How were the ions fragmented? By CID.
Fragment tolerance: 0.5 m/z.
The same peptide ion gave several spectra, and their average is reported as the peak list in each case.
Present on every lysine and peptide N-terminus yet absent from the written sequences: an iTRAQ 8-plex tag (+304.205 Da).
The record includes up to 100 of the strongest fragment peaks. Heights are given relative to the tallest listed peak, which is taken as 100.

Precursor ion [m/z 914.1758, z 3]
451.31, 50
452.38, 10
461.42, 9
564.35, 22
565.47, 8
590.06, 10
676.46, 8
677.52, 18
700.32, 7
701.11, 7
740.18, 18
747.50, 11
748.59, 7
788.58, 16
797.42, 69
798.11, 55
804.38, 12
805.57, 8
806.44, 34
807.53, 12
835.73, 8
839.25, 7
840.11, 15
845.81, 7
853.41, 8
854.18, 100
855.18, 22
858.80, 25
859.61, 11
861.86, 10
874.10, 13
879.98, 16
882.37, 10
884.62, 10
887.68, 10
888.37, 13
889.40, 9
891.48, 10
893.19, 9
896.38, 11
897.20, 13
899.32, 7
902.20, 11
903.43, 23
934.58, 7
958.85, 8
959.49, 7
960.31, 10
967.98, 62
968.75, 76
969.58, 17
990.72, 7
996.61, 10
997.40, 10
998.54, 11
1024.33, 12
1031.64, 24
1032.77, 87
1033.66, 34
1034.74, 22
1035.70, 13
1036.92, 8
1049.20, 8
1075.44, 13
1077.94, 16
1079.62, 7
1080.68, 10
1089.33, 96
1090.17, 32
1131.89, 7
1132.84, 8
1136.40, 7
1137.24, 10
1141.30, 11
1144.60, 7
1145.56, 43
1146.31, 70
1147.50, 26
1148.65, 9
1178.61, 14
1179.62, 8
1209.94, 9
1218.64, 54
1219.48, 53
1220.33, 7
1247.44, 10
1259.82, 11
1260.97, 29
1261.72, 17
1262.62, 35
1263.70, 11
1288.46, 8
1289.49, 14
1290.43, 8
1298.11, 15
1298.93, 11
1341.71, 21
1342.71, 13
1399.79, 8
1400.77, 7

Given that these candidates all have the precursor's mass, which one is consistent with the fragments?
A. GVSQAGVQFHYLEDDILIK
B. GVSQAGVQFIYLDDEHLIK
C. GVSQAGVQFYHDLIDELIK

C (GVSQAGVQFYHDLIDELIK). Matched b and y ions by option: 18 for A, 16 for B and 27 for C.

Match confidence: 99%
What each peak is: 451.31 y1 | 452.38 y1 isotope | 564.35 y2 | 565.47 y2 isotope | 590.06 b9^2 | 676.46 b4 | 677.52 y3 | 700.32 y9^2 | 740.18 b11^2 | 747.50 b5 | 797.42 b12^2 | 804.38 b6 | 805.57 b6 isotope | 806.44 y4 | 807.53 y4 isotope | 854.18 b13^2 | 903.43 b7 | 967.98 b15^2 | 968.75 y13^2 | 997.40 y14^2 | 1031.64 b8 | 1032.77 b16^2 | 1089.33 b17^2 | 1145.56 b18^2 | 1178.61 b9 | 1179.62 b9 isotope | 1262.62 y8 | 1263.70 y8 isotope | 1341.71 b10 | 1342.71 b10 isotope | 1399.79 y9 | 1400.77 y9 isotope